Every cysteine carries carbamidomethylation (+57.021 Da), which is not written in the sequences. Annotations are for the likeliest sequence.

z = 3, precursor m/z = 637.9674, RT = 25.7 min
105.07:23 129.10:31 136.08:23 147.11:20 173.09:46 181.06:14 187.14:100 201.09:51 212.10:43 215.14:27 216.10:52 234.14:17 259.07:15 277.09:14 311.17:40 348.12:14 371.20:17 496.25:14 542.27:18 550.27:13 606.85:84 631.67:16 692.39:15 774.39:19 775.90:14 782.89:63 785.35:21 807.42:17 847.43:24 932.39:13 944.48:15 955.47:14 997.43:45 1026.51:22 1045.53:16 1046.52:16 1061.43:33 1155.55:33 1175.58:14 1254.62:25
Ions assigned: 147.11 y1 +K; 234.14 y2 +S; 550.27 y4 +YH(+15.99); 955.47 y7 +YNK; 1026.51 y8 +A; 1155.55 y9 +E; 1254.62 y10 +V; 782.89 y13^2 +PNV; 201.09 b2 +AE; 348.12 b3 +M(+15.99); 129.10 y1-H2O; 774.39 y6-H2O; 173.09 a2; 311.17 int(PNV); 136.08 imm. Y
Candidate: AEM(+15.99)PNVVEAYNKYH(+15.99)SK
Estimated confidence: low
Also possible: none

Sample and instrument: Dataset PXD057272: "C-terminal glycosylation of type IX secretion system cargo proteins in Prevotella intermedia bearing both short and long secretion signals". Sample source (organism): Prevotella intermedia ATCC 25611 = DSM 20706. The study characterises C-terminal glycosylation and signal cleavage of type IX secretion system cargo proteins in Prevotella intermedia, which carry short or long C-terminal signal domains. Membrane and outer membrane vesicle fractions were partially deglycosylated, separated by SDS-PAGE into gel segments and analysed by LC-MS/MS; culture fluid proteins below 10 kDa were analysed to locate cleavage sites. Sample conditions: strain: ATCC 25611; medium: brain-heart infusion and tryptic soy broth with hemin, vitamin K and cysteine; time: 24 h growth. Proteins were subjected to digestion with trypsin. Analysis was carried out on Orbitrap Fusion Lumos.